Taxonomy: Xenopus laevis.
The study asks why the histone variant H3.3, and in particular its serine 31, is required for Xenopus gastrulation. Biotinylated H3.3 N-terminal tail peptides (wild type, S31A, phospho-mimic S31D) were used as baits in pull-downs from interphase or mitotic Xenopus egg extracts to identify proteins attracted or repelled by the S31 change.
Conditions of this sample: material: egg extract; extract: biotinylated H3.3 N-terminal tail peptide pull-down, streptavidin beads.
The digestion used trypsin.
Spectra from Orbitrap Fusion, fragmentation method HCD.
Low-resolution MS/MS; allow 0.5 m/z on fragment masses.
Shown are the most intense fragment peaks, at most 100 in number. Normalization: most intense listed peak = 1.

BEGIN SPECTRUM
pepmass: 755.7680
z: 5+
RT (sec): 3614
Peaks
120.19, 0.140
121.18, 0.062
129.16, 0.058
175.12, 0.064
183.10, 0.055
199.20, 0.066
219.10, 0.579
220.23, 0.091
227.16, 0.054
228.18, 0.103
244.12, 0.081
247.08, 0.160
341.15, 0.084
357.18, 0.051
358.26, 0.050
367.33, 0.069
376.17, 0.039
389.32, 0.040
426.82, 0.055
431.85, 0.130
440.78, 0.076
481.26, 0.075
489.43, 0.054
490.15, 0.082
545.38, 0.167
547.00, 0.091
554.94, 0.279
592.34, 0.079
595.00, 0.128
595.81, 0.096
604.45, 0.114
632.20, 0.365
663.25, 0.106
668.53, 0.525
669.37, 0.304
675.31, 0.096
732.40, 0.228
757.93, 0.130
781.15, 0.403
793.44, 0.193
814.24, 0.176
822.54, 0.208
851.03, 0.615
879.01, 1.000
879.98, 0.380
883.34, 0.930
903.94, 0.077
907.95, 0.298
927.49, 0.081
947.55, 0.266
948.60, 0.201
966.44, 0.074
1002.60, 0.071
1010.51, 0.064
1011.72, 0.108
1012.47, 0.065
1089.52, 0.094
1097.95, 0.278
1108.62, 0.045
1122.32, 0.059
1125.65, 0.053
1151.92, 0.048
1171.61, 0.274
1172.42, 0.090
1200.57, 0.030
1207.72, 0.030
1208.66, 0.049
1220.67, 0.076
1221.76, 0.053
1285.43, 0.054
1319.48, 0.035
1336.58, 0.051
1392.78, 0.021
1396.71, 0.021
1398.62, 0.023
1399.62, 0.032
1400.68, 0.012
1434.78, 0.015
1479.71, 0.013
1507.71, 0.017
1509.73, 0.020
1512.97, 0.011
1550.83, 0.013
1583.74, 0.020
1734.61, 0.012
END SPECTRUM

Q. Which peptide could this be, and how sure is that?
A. FVENPRHVEVQVFGDQHGNAVYLFERDCSVQR
Certainty: very strong

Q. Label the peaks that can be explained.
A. {"120.19": "imm F", "175.12": "y1", "219.10": "a2", "247.08": "b2", "376.17": "b3", "440.78": "b7^2+", "489.43": "y4", "490.15": "b4", "554.94": "b9^2+", "592.34": "y5", "604.45": "b10^2+", "632.20": "y16^3+", "668.53": "b11^2+", "732.40": "y19^3+", "757.93": "y12^2+", "781.15": "y20^3+", "793.44": "y13^2+", "814.24": "y21^3+", "879.01": "y15^2+", "947.55": "y16^2+", "1002.60": "y17-H2O^2+", "1011.72": "y17^2+ or y26^3+", "1097.95": "y19^2+", "1108.62": "b9", "1207.72": "b10", "1220.67": "y21^2+", "1434.78": "b12"}

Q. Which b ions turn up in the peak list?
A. b2, b3, b4, b7, b9, b10, b11 and b12.

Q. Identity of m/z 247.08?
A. The annotation at m/z 247.08 is b2, which stands for the first 2 residues (FV), charge 1+.

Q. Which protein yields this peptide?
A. Methylcrotonoyl-CoA carboxylase subunit alpha, mitochondrial (mccc1.S, Q6GMB7), residues 243 to 274 (other genes whose proteins hold it: 1).